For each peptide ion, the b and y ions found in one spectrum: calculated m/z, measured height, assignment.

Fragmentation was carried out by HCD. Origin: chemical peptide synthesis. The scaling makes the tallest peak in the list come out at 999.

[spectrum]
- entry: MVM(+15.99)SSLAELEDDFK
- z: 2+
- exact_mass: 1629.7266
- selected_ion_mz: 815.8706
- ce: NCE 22
1400.62   260 y12
1253.59   539 y11
1166.56   110 y10
1107.51   80 b10
1079.53   290 y9
978.46   110 b9
966.44   759 y8
895.40   460 y7
865.38   260 b8
766.36   390 y6
750.35   110 y13^2
700.82   999 y12^2
665.30   140 b6
653.28   100 y5
552.22   110 b5
524.24   140 y4
378.15   360 b3
294.18   140 y2
147.11   70 y1

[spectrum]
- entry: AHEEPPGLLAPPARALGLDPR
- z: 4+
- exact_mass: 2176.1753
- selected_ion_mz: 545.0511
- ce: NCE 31
1015.52   20 b10
944.48   40 b9
831.40   340 b8
718.32   200 b7
673.90   30 y13^2
617.36   60 y12^2
581.84   140 y11^2
564.24   30 b5
533.31   30 y10^2
472.75   30 b9^2
467.19   60 b4
416.20   80 b8^2
388.23   40 y11^3
359.66   20 b7^2
338.15   20 b3
272.17   999 y2
209.10   20 b2
175.12   50 y1

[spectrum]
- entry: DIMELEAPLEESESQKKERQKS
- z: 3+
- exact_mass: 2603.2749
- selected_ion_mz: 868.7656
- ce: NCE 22
1188.59   300 y20^2
1123.07   509 y19^2
1058.55   699 y18^2
1002.01   999 y17^2
937.48   809 y16^2
901.97   909 y15^2
853.44   30 y14^2
802.37   120 b7
796.90   40 y13^2
731.33   180 b6
602.29   230 b5
559.82   20 y9^2
489.20   529 b4
360.16   250 b3
229.12   460 b2

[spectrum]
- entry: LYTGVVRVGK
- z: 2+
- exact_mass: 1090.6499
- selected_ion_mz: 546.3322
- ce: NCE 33
978.57   150 y9
945.55   20 b9
815.51   999 y8
789.46   10 b7
714.46   400 y7
657.44   70 y6
558.37   160 y5
534.29   10 b5
489.79   90 y9^2
459.30   60 y4
408.26   140 y8^2
378.20   30 b3
357.73   30 y7^2
329.22   10 y6^2
303.20   30 y3
277.15   200 b2
204.13   30 y2
147.11   60 y1

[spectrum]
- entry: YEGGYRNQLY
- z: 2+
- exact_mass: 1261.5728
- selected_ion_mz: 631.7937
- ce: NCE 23
1099.52   120 y9
1081.51   180 b9
970.47   999 y8
968.42   370 b8
913.45   80 y7
856.43   50 y6
840.36   40 b7
726.32   50 b6
693.37   80 y5
570.22   20 b5
550.26   40 y9^2
541.26   500 b9^2
537.27   10 y4
485.74   50 y8^2
484.71   470 b8^2
423.22   10 y3
420.69   10 b7^2
407.16   30 b4
350.13   60 b3
295.17   170 y2
293.11   619 b2
182.08   210 y1

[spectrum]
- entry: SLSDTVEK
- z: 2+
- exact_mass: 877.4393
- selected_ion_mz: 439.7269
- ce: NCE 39
791.41   13 y7
678.33   871 y6
591.30   154 y5
504.23   26 b5
476.27   500 y4
403.18   192 b4
375.22   320 y3
288.16   38 b3
276.16   999 y2
201.12   833 b2
147.11   500 y1

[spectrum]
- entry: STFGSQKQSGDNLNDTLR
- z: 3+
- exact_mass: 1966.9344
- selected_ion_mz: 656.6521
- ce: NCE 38
1360.68   70 y12
1237.54   10 b12
1232.59   250 y11
1123.50   20 b11
1104.53   519 y10
1017.50   250 y9
960.47   90 y8
951.45   10 b9
890.43   40 y16^2
864.42   60 b8
845.45   410 y7
816.90   50 y15^2
736.36   70 b7
731.40   300 y6
680.84   90 y12^2
618.32   999 y5
608.27   30 b6
504.28   410 y4
393.18   40 b4
389.25   779 y3
288.20   130 y2
189.09   410 b2
175.12   410 y1

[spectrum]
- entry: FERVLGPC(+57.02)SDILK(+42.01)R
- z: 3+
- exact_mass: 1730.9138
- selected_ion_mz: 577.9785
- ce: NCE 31
1161.54   270 b10
1087.56   50 y9
1046.51   20 b9
1030.54   40 y8
959.48   70 b8
933.48   360 y7
792.93   120 y13^2
773.45   869 y6
728.41   150 y12^2
702.39   999 b6
686.42   400 y5
645.37   440 b5
581.27   60 b10^2
571.39   460 y4
544.28   60 y9^2
532.29   110 b4
523.76   20 b9^2
515.77   270 y8^2
480.24   30 b8^2
458.31   629 y3
433.22   120 b3
400.23   70 b7^2
351.70   40 b6^2
345.22   200 y2
286.20   30 y4^2
277.12   50 b2
229.66   20 y3^2
175.12   160 y1

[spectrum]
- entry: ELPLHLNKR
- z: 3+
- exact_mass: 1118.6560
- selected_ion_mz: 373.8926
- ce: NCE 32
780.48   100 y6
667.40   420 y5
530.34   579 y4
439.27   270 y7^2
417.26   280 y3
390.75   340 y6^2
334.20   999 y5^2
303.21   70 y2
265.67   30 y4^2
243.13   20 b2
209.13   10 y3^2
175.12   260 y1

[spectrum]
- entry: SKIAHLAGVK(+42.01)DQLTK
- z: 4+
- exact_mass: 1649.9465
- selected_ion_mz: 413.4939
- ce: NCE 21
877.53   30 b9
778.46   150 b8
774.44   90 y6
721.44   70 b7
702.40   80 b13^2
650.40   40 b6
645.86   340 b12^2
604.33   999 y5
581.83   340 b11^2
537.31   110 b5
524.32   370 b10^2
502.29   110 b14^3
489.30   260 y4
439.27   969 b9^2
430.91   120 b12^3
389.73   380 b8^2
388.22   649 b11^3
387.72   210 y6^2
361.24   549 y3
349.88   300 b10^3
329.22   20 b3
302.67   70 y5^2
269.16   30 b5^2
248.16   519 y2
245.16   30 y4^2
216.13   90 b2
147.11   350 y1

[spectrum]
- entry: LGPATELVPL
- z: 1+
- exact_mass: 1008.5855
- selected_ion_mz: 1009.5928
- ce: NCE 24
878.50   10 b9
781.45   999 b8
682.38   160 b7
569.29   50 b6
440.25   10 b5

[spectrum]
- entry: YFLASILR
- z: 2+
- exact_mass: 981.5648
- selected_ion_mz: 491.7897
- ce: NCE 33
819.51   200 y7
672.44   999 y6
559.36   549 y5
488.32   230 y4
424.22   40 b3
401.29   20 y3
311.14   250 b2
288.20   10 y2
175.12   70 y1

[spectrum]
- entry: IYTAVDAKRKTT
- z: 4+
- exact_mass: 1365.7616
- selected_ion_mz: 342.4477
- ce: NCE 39
918.54   193 y8
819.47   999 y7
704.44   795 y6
633.40   470 y5
505.31   361 y4
495.29   108 y9^2
459.77   193 y8^2
410.24   433 y7^2
378.20   241 b3
352.72   578 y6^2
349.21   132 y3
317.21   120 y5^2
277.15   662 b2
221.11   84 y2
169.11   24 y4^3
120.07   349 y1

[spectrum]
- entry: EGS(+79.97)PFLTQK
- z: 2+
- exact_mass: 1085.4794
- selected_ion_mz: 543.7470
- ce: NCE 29
957.44   30 y8
900.42   30 y7
733.42   669 y6
636.37   450 y5
489.30   679 y4
376.22   999 y3
367.22   360 y6^2
354.07   110 b3
275.17   230 y2
187.07   50 b2
147.11   350 y1